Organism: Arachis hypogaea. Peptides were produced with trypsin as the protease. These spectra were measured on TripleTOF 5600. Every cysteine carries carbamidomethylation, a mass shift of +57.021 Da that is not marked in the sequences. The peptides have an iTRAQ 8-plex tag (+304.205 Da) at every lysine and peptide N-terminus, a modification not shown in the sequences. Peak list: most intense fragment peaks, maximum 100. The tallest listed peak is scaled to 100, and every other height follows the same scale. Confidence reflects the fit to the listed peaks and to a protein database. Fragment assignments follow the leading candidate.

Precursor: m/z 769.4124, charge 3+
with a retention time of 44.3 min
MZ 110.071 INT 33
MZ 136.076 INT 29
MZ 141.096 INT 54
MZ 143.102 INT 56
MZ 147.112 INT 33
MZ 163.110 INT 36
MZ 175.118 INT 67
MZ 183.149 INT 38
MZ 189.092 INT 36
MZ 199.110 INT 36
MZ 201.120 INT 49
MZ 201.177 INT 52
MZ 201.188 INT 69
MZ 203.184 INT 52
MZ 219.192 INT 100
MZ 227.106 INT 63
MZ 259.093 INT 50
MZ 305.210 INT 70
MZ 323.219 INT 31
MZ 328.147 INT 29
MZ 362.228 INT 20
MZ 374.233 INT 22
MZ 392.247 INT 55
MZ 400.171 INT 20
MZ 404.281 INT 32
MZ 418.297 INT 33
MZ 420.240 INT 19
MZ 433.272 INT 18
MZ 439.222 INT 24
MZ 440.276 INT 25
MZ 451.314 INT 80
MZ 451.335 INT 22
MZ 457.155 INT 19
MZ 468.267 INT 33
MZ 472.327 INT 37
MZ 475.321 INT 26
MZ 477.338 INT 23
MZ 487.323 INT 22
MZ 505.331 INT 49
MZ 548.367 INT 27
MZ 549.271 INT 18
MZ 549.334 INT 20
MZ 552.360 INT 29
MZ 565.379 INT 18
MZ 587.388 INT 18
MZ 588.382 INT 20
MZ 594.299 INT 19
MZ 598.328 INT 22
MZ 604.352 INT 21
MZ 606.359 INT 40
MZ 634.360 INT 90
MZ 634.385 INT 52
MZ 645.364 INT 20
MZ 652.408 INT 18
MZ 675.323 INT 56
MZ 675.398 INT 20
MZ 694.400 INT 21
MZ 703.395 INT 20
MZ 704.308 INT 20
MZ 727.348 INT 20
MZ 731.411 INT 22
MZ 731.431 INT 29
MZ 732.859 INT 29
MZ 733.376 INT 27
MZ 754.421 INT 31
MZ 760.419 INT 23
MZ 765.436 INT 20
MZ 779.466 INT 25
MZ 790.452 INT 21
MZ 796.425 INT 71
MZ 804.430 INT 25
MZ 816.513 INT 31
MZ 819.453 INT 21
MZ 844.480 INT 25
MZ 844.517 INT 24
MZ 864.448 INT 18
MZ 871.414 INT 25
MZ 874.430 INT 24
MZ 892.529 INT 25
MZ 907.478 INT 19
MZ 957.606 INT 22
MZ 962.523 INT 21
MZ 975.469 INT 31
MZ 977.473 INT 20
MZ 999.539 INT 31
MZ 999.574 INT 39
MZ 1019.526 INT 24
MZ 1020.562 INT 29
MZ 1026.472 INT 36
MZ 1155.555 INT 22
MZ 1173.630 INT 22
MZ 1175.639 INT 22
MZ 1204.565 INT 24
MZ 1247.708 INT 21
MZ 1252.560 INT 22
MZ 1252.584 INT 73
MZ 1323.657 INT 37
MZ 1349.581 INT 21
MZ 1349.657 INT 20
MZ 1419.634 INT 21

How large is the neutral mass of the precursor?
The expression (m/z − 1.00728) × 3 evaluates to 2305.215 Da.

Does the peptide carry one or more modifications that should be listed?
Modifications to report: none.

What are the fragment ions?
{"y1": 175.118, "y6": 796.425, "y8": 1026.472, "y9": 1155.555, "y10": 1252.584, "y11": 1349.657, "y11^2": 675.323, "b1": 392.247, "b2": 505.331, "b3": 634.360, "b4": 731.431, "b5": 844.517, "b6": 957.606, "b2-H2O": 487.323, "a2": 477.338, "a5": 816.513, "immonium Y": 136.076}

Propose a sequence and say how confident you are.
1. SLEPILPPEDDFPYTIR [99%]

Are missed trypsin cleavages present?
No site was missed.

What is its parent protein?
polyribonucleotide nucleotidyltransferase (Ahy_A06g029041, A0A445CS80), residues 544 to 560; number of other genes with the same peptide: 1.

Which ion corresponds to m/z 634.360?
The m/z 634.360 peak is b3, meaning the first 3 residues (SLE), charge 1+.